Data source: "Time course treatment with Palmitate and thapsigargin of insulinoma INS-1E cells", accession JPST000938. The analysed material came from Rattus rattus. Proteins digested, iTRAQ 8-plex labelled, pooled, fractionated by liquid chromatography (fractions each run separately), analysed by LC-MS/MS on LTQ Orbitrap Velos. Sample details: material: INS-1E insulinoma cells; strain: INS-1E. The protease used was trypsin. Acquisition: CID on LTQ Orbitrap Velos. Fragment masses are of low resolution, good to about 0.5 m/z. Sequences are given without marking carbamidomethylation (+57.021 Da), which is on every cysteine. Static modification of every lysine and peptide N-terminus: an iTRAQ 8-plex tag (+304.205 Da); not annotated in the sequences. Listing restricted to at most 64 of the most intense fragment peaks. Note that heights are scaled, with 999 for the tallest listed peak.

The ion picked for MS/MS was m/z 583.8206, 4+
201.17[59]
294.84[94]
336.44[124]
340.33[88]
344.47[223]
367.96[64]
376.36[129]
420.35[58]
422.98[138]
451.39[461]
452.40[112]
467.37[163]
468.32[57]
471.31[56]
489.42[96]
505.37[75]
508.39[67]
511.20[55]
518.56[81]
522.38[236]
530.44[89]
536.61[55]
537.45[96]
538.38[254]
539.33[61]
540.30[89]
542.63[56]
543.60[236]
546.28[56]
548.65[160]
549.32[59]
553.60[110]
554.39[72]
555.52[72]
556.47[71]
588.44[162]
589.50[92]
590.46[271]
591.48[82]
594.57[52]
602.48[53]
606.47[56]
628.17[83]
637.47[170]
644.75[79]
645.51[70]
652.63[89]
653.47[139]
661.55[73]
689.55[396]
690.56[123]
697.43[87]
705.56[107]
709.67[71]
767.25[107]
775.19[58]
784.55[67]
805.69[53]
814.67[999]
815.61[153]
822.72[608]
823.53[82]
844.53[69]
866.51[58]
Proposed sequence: ALTVPELTQQM[+31.9898]FDAK (moderate); ALTVPELTQQM[+15.9949]FDSK (very low)
Different peptides fit this precursor.
Precursor neutral mass: 2331.253 Da
Peak labels under the best match: b1 (376.36) | y1 (451.39) | y1 M+1 (452.40) | b2-H2O (471.31) | b2 (489.42) | y2-NH3 (505.37) | y2 (522.38) | y6++ (538.38) | b3 (590.46) | b3 M+1 (591.48) | y7++ (602.48) | y3 (637.47) | a4 (661.55) | b4 (689.55) | b4 M+1 (690.56) | y9++ (709.67) | y4 (784.55) | y11++ (822.72)